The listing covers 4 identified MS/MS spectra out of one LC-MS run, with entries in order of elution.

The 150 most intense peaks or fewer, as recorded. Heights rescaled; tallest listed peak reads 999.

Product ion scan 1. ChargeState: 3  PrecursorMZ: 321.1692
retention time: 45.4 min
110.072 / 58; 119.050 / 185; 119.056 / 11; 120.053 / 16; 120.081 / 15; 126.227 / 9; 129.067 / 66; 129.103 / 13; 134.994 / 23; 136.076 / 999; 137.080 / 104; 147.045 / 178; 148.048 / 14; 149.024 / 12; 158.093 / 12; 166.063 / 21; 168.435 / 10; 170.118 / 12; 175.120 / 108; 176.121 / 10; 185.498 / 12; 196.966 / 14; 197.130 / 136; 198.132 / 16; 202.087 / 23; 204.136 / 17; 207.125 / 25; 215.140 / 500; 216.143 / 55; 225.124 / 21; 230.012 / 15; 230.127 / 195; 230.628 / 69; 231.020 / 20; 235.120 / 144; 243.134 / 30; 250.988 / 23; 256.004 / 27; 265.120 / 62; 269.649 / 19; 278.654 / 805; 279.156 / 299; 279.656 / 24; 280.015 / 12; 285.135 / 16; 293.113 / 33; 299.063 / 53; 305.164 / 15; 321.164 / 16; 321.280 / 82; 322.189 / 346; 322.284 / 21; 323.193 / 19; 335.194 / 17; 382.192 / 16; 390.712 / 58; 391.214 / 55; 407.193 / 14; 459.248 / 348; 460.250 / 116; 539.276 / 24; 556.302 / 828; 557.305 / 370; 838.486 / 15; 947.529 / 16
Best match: YEIPHFR
Chance of being right: 0.95
Identified fragments: H immonium (110.072), F immonium (120.081), Y immonium (136.076), Y immonium M+1 (137.080), y1-NH3 (158.093), y1 (175.120), y1 M+1 (176.121), internal PH-CO (207.125), internal EI-CO (215.140), internal EI-CO M+1 (216.143), internal EI-H2O (225.124), y3 2+ (230.127), y3 2+ M+1 (230.628), internal PH (235.120), internal EI (243.134), a2 (265.120), y4 2+ (278.654), y4 2+ M+1 (279.156), y4 2+ M+2 (279.656), internal HF (285.135), b2 (293.113), y2-NH3 (305.164), y5 2+ (335.194), internal PHF (382.192), y6-H2O 2+ (390.712), y6-H2O 2+ M+1 (391.214), y3 (459.248), y3 M+1 (460.250), y4-NH3 (539.276), y4 (556.302), y4 M+1 (557.305)

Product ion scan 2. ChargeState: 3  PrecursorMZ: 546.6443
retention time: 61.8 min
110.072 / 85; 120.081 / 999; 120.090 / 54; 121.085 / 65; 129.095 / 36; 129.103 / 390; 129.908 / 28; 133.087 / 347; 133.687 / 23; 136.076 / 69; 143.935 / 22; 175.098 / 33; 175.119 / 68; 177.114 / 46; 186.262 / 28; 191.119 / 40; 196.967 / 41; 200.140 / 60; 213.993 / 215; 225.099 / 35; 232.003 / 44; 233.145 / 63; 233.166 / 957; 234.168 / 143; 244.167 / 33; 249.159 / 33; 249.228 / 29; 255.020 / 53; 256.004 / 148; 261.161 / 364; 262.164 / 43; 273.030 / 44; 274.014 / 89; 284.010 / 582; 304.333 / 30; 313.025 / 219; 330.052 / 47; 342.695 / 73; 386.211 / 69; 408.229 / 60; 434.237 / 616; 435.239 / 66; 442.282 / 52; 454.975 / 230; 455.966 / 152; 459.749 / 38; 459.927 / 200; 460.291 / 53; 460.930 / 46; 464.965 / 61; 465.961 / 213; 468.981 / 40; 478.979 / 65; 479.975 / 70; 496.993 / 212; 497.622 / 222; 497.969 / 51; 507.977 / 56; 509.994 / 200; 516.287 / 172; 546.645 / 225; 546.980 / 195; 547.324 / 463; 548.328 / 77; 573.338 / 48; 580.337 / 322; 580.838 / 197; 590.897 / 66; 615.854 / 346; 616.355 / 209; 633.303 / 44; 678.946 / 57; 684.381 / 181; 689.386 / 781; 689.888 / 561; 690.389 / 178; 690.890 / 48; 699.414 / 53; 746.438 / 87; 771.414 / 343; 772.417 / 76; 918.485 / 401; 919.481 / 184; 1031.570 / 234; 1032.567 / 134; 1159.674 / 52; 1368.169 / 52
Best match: FLFAKLFSHITSAR
Chance of being right: 0.99
Identified fragments: H immonium (110.072), F immonium (120.081), F immonium M+1 (121.085), y1 (175.119), internal AK (200.140), internal SH (225.099), a2 (233.166), a2 M+1 (234.168), b2 (261.161), b2 M+1 (262.164), y6 2+ (342.695), y7 2+ (386.211), b3 (408.229), y4 (434.237), y4 M+1 (435.239), y8 2+ (459.749), y12 3+ (459.927), internal LFAK (460.291), y13 3+ (497.622), y9 2+ (516.287), p 3+ (546.645), p 3+ M+1 (546.980), y10 2+ (580.337), y10 2+ M+1 (580.838), y11 2+ (615.854), y11 2+ M+1 (616.355), y6 (684.381), y12 2+ (689.386), y12 2+ M+1 (689.888), y12 2+ M+2 (690.389), y12 2+ M+3 (690.890), y7 (771.414), y7 M+1 (772.417), y8 (918.485), y8 M+1 (919.481), y9 (1031.570), y9 M+1 (1032.567), y10 (1159.674)

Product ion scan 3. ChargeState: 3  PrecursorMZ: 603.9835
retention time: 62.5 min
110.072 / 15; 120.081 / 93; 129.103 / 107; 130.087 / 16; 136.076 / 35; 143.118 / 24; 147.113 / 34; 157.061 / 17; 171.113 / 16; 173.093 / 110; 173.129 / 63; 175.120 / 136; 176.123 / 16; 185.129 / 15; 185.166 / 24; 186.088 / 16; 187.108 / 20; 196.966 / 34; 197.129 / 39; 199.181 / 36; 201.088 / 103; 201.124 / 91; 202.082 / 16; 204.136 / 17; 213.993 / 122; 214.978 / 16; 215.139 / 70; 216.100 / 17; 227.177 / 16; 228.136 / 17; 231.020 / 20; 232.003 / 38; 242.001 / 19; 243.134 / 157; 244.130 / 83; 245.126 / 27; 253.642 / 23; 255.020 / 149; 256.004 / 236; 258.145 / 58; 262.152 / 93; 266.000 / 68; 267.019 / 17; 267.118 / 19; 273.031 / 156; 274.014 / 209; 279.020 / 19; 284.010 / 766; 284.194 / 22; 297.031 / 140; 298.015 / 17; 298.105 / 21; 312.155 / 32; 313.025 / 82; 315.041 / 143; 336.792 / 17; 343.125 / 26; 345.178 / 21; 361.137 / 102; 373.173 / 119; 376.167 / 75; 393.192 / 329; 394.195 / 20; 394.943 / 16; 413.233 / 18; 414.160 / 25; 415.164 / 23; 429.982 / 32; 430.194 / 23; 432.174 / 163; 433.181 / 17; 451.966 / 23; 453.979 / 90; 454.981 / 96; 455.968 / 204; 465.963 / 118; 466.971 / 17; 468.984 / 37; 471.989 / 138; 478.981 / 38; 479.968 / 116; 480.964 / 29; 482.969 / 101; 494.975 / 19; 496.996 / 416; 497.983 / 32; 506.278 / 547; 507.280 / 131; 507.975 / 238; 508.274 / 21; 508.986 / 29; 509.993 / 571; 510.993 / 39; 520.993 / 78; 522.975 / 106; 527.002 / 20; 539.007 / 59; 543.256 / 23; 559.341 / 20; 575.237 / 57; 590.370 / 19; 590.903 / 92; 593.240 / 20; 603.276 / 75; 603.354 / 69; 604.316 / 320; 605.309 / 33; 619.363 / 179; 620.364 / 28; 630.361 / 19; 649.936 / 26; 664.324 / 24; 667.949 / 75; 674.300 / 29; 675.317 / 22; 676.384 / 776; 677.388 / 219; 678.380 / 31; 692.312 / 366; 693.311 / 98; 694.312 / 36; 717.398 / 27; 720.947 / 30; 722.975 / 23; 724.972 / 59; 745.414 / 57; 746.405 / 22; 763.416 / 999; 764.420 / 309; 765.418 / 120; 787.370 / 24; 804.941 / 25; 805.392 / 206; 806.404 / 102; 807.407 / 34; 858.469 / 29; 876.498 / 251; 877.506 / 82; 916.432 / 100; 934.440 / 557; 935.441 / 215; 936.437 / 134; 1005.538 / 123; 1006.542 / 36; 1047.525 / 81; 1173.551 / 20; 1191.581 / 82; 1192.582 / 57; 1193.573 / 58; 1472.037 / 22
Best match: KMDMSVLEISGIIMSR
Chance of being right: 0.99
Identified fragments: internal GI-CO (143.118), internal GI (171.113), internal IS-CO (173.129), y1 (175.120), y1 M+1 (176.123), internal SV (187.108), internal II-CO (199.181), internal IS (201.124), internal LE-CO (215.139), internal II (227.177), internal LE (243.134), y2-NH3 (245.126), y4 2+ (253.642), internal ISG (258.145), y2 (262.152), y3-NH3 (376.167), y3 (393.192), y3 M+1 (394.195), y4 (506.278), y4 M+1 (507.280), b5-H2O (575.237), b5 (593.240), y5 (619.363), y5 M+1 (620.364), b6-H2O (674.300), y6 (676.384), y6 M+1 (677.388), b6 (692.312), b6 M+1 (693.311), b6 M+2 (694.312), y7 (763.416), y7 M+1 (764.420), y7 M+2 (765.418), b7 (805.392), y8 (876.498), y8 M+1 (877.506), b8-H2O (916.432), b8 (934.440), b8 M+1 (935.441), b8 M+2 (936.437), y9 (1005.538), y9 M+1 (1006.542), b9 (1047.525), b11 (1191.581), b11 M+1 (1192.582)

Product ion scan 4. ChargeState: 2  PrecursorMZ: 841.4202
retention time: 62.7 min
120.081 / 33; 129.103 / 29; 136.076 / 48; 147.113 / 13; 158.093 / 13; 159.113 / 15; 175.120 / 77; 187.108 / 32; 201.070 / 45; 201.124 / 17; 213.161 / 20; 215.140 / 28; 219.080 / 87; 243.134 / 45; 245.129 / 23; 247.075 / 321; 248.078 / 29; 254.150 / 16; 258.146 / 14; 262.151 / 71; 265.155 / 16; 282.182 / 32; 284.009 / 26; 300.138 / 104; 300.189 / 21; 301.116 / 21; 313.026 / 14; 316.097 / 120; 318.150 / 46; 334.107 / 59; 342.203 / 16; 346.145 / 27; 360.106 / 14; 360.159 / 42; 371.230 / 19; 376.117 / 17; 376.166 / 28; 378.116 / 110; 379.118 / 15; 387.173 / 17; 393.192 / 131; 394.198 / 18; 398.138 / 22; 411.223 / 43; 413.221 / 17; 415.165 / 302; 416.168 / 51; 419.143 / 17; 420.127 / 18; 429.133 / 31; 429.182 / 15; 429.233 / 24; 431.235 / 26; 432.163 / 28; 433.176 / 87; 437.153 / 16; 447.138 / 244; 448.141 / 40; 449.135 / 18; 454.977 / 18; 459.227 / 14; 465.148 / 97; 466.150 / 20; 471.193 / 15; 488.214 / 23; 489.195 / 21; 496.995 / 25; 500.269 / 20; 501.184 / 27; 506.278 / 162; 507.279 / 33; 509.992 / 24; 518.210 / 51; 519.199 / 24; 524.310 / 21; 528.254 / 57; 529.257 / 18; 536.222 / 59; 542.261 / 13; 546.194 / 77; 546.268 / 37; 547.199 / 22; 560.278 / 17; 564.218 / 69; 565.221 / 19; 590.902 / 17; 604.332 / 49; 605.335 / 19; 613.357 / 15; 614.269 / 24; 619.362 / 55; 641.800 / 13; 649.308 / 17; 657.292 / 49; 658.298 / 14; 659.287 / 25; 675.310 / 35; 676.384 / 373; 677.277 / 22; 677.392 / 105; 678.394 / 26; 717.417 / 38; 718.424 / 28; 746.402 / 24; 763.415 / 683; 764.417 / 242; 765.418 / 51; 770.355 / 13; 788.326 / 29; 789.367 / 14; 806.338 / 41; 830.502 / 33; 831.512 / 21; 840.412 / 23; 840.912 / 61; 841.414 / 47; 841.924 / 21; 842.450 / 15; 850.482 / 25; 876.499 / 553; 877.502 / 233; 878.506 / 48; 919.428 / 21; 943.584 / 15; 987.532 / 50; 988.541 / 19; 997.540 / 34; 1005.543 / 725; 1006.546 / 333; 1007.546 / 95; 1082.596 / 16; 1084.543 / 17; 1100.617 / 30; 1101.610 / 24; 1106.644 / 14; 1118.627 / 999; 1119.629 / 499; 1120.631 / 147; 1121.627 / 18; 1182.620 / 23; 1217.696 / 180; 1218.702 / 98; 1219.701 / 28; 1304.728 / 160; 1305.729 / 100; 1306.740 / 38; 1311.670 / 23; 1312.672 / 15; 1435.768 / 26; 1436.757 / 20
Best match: MDMSVLEISGIIMSR
Chance of being right: 0.99
Identified fragments: y1-NH3 (158.093), internal SV-CO (159.113), y1 (175.120), internal SV (187.108), internal IS (201.124), internal VL (213.161), internal LE-CO (215.140), a2 (219.080), internal LE (243.134), b2 (247.075), b2 M+1 (248.078), internal ISG (258.146), y2 (262.151), internal MSV-H2O (300.138), internal DMS-H2O (316.097), internal MSV (318.150), internal DMS (334.107), internal VLE (342.203), b3-H2O (360.106), y3-NH3 (376.166), b3 (378.116), b3 M+1 (379.118), y3 (393.192), y3 M+1 (394.198), internal SVLE (429.233), internal MSVL (431.235), internal DMSV (433.176), a4 (437.153), b4-H2O (447.138), b4-H2O M+1 (448.141), b4 (465.148), b4 M+1 (466.150), y4 (506.278), y4 M+1 (507.279), a5 (536.222), b5 (564.218), b5 M+1 (565.221), y5 (619.362), b6-H2O (659.287), y6 (676.384), y6 M+1 (677.392), y6 M+2 (678.394), y7 (763.415), y7 M+1 (764.417), y7 M+2 (765.418), b7-H2O (788.326), b7 (806.338), y8 (876.499), y8 M+1 (877.502), y8 M+2 (878.506), b8 (919.428), y9-H2O (987.532), y9-H2O M+1 (988.541), y9 (1005.543), y9 M+1 (1006.546), y9 M+2 (1007.546), y10-H2O (1100.617), y10 (1118.627), y10 M+1 (1119.629), y10 M+2 (1120.631), y10 M+3 (1121.627), y11 (1217.696), y11 M+1 (1218.702), y11 M+2 (1219.701), y12 (1304.728), y12 M+1 (1305.729), y12 M+2 (1306.740), y13 (1435.768)
Looks chimeric with: KIEFDSASGTYTLYLIIGDATLK (3+, m/z 840.45): y1 (147.113), b3 (371.230), y6 (604.332), y7 (717.417), y8 (830.502), y9 (943.584), y10 (1106.644)

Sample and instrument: The sample was taken from Homo sapiens. Proteins were cut into peptides with trypsin. MS2 fragmentation method: HCD.